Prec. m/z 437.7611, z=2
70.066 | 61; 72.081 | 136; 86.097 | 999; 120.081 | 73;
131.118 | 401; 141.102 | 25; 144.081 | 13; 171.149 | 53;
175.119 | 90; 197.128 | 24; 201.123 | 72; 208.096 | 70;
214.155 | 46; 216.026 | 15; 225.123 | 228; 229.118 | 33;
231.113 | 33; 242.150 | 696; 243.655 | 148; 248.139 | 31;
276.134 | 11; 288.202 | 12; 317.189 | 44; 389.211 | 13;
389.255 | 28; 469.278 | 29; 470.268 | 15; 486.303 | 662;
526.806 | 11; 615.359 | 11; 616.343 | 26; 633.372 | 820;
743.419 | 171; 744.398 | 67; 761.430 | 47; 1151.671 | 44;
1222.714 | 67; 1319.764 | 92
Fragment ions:
y1 +R: 175.119
y2 +L: 288.202
y3 +T: 389.255
y4 +P: 486.303
y4²⁺: 243.655
y5 +F: 633.372
y5²⁺: 317.189
y6 +Q: 761.430
b2 +LQ: 242.150
y4-NH3: 469.278
y5-H2O: 615.359
y5-NH3: 616.343
y6-H2O: 743.419
y6-NH3: 744.398
b2-NH3: 225.123
a2: 214.155
internal QF-CO: 248.139
internal QF: 276.134
immonium P: 70.066
immonium L/I: 86.097
immonium F: 120.081
Rank 1: LQFPTLR (prob. 0.99)
PTMs: none
Molecular formula: C41H67N11O10
Error: +0.5 ppm
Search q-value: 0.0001

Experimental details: Material from Arabidopsis thaliana was analysed. Recorded for this sample: strain: Col-0; material: root; treatment: biotin 150 µM, 1 h; extract: streptavidin pull-down of biotinylated proteins. Protein cleavage by trypsin. Instrument: Q Exactive HF. Multiply charged fragments may be listed at their singly charged m/z, since the data were charge-deconvoluted.